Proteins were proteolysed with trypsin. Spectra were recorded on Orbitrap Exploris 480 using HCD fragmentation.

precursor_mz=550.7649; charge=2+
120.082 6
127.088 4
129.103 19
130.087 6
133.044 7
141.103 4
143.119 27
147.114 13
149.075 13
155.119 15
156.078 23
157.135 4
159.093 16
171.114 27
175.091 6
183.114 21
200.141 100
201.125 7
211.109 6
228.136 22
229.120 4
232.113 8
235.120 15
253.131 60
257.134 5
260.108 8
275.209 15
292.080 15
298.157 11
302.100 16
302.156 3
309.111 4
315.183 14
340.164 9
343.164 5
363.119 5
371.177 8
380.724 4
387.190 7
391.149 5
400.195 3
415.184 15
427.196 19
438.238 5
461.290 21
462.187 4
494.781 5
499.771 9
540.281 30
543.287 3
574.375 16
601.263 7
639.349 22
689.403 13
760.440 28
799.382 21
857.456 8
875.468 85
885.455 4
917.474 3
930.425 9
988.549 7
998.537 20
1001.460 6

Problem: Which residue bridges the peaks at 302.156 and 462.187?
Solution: The residue mass of cysteine (C) with carbamidomethylation is 160.031, which matches the gap of 160.031.

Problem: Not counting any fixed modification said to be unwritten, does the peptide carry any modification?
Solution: The answer is yes: carbamidomethylation on C4.

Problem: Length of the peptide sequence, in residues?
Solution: Residues: 10.

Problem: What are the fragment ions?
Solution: 156.08 y1 +H, 253.13 y2 +P, 340.16 y3 +S, 427.20 y4 +S, 540.28 y5 +L, 639.35 y6 +V, 799.38 y7 +C[Carbamidomethyl], 400.20 y7^2, 930.43 y8 +M, 1001.46 y9 +A, 171.11 b2 +VA, 302.16 b3 +M, 462.19 b4 +C[Carbamidomethyl], 235.12 y2-18, 143.12 a2, 363.12 internal AMC[Carbamidomethyl], 391.15 internal MC[Carbamidomethyl]V, 133.04 imm C(cam)

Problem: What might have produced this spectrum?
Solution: VAMC[Carbamidomethyl]VLSSPH (secure)

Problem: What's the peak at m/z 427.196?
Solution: The ion y4 accounts for m/z 427.196: the last 4 residues (SSPH), charge 1+.

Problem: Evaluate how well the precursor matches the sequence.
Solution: The error is -0.2 ppm, given a calculated m/z of 550.7650.

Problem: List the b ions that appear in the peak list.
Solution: b2, b3 and b4.